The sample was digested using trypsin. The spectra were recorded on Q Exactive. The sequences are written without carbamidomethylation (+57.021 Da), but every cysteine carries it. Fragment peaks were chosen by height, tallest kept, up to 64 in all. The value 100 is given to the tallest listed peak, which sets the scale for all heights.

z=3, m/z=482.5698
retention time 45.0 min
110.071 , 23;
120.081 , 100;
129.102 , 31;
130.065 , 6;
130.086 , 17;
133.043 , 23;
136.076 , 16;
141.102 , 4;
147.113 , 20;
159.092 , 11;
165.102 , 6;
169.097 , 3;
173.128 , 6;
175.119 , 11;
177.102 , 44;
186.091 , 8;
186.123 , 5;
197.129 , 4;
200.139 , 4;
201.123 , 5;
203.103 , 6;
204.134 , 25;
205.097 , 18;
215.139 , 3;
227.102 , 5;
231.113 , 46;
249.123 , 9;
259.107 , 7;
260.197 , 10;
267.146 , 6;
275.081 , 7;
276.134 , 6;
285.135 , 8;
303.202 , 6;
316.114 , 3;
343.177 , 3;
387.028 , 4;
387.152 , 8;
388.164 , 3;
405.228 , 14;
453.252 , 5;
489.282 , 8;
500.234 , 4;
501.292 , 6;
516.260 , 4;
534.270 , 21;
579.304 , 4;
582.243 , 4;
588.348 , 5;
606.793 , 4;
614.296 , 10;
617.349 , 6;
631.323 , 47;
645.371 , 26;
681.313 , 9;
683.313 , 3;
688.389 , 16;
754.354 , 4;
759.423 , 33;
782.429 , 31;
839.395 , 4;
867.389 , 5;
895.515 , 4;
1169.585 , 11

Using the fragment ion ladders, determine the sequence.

At charge 3+, a precursor m/z of 482.5698 gives a neutral mass of 1444.688 Da.

Series: y; read from: C-terminus; start: water plus a proton (19.018):
y1 147.113: +128.095 = K
y2 204.134: +57.021 = G
y3 303.202: +99.068 = V
y4 489.282: +186.080 = W
y5 588.348: +99.066 = V
y6 645.371: +57.023 = G
y7 782.429: +137.058 = H
y8 895.515: +113.086 = L/I
y10 1169.585: +274.070 = maybe C(+57.02) + N; order not shown
Difference between MH+ and the last y ion: 276.11 = maybe E + F; order not shown

These singly charged ions give only part of the sequence: <gap 276.11><gap 274.070>LHGVWVGK. I and L are not distinguished.

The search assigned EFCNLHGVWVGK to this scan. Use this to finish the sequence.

The gap of 276.11 is EF, calculated 276.111.
The gap of 274.070 is C(cam)N, calculated 274.074.
Peptide mass: 1444.692 Da (calculated).

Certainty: 0.99
Identified fragments: y1 = 147.113 | y2 = 204.134 | y3 = 303.202 | y4 = 489.282 | y5 = 588.348 | y6 = 645.371 | y7 = 782.429 | y8 = 895.515 | y10 = 1169.585 | y1-H2O = 129.102 | y1-NH3 = 130.086 | y2-H2O = 186.123 | b2-H2O = 259.107 | a2 = 249.123 | int GVW = 343.177 | int CNL = 388.164 | immonium H = 110.071 | immonium F = 120.081 | immonium C(cam) = 133.043 | immonium W = 159.092